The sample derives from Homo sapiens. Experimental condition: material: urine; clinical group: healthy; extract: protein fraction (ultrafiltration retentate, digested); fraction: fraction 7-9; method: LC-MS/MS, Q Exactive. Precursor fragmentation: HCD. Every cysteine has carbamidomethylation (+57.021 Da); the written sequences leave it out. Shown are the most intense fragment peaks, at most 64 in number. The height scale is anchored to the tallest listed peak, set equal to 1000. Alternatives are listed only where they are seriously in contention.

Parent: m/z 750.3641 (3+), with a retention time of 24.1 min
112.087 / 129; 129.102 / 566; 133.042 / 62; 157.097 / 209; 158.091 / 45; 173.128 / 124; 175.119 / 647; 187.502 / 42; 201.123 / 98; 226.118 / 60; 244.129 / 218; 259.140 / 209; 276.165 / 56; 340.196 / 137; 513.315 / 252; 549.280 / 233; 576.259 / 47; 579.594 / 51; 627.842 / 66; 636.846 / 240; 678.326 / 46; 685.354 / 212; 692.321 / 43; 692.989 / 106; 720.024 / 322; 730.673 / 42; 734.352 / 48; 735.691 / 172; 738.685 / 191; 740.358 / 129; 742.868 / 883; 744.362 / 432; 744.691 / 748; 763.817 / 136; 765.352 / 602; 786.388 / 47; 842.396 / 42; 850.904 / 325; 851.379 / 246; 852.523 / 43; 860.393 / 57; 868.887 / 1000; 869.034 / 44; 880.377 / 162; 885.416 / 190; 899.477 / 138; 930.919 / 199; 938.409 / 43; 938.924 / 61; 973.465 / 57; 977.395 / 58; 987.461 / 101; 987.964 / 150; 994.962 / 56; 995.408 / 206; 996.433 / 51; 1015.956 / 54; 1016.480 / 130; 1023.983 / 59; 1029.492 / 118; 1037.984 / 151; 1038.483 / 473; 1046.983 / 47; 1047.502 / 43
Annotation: {"y1 +R": 175.119, "y2 +T": 276.165, "y4 +CI": 549.280, "y5 +E": 678.326, "y6 +S": 765.352, "y7 +D": 880.377, "y8 +D": 995.408, "y9++ +R": 576.259, "y13++": 763.817, "y15++ +PI": 868.887, "b2 +GV": 157.097, "b3 +S": 244.129, "b5 +LR": 513.315, "b12++": 627.842, "b13++ +D": 685.354, "b14++ +D": 742.868, "b15++ +S": 786.388, "b16++ +E": 850.904, "b17++ +C": 930.919, "b18++ +I": 987.461, "b19++ +T": 1037.984, "y1-NH3": 158.091, "y2-NH3": 259.140, "y8-H2O": 977.395, "y17-NH3++": 994.962, "y18-NH3++": 1038.483, "b3-H2O": 226.118, "b14-NH3++": 734.352, "b16-NH3++": 842.396, "a2": 129.102, "p-H2O+++": 744.362, "p-NH3+++": 744.691, "int. SL-CO": 173.128, "int. SL": 201.123, "immonium R-NH3": 112.087, "immonium C(cam)": 133.042, "b18++ isotope": 987.964}
Possible sequences:
1) GVSLRPIGASCRDDSECITR - 99%
Modifications: only the fixed ones | Explained intensity: 76% | Taxon: Homo sapiens | Residues whose order the peaks leave open: G1-V2, L4-R5, P6-I7, G8-C11